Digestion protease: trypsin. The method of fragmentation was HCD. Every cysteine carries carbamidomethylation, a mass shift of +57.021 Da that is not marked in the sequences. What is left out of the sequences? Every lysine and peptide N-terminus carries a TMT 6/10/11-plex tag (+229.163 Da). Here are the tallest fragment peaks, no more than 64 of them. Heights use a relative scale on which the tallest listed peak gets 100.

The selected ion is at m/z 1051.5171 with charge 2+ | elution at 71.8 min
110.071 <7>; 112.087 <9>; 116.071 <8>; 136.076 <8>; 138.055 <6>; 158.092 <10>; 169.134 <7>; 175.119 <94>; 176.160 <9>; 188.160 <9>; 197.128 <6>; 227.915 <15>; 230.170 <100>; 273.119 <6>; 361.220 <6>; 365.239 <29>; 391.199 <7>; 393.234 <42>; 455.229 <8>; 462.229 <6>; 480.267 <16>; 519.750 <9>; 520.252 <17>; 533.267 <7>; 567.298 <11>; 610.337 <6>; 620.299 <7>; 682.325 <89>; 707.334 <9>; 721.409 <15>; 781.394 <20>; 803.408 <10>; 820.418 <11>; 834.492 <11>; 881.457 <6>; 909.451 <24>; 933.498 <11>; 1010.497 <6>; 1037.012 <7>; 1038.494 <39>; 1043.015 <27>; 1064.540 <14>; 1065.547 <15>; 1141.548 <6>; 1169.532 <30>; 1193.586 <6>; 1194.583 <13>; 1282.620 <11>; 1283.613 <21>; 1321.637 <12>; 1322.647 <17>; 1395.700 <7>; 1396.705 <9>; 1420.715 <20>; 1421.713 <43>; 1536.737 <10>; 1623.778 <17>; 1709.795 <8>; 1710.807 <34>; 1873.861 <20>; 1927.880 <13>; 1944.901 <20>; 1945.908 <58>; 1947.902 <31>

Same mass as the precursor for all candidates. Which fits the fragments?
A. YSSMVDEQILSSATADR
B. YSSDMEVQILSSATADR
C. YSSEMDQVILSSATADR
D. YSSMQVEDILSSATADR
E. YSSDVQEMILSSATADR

Final answer: E, YSSDVQEMILSSATADR. The b and y ions that match come to 15 for A, 17 for B, 15 for C, 15 for D and 22 for E.

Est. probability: 99%
Ions assigned: 112.087 -> immonium R-NH3 | 136.076 -> immonium Y | 158.092 -> y1-NH3+ | 175.119 -> y1+ | 230.170 -> cleaved tag | 273.119 -> y2-NH3+ | 365.239 -> a1+ | 393.234 -> b1+ | 462.229 -> y4+ | 480.267 -> b2+ | 533.267 -> y5+ | 567.298 -> b3+ | 620.299 -> y6+ | 682.325 -> b4+ | 707.334 -> y7+ | 781.394 -> b5+ | 820.418 -> y8+ | 881.457 -> a6+ | 909.451 -> b6+ | 933.498 -> y9+ | 1010.497 -> a7+ | 1038.494 -> b7+ | 1043.015 -> precursor-NH3++ | 1064.540 -> y10+ | 1065.547 -> y10+ M+1 | 1169.532 -> b8+ | 1193.586 -> y11+ | 1282.620 -> b9+ | 1321.637 -> y12+ | 1322.647 -> y12+ M+1 | 1395.700 -> b10+ | 1396.705 -> b10+ M+1 | 1420.715 -> y13+ | 1623.778 -> b13-NH3+ | 1709.795 -> y16+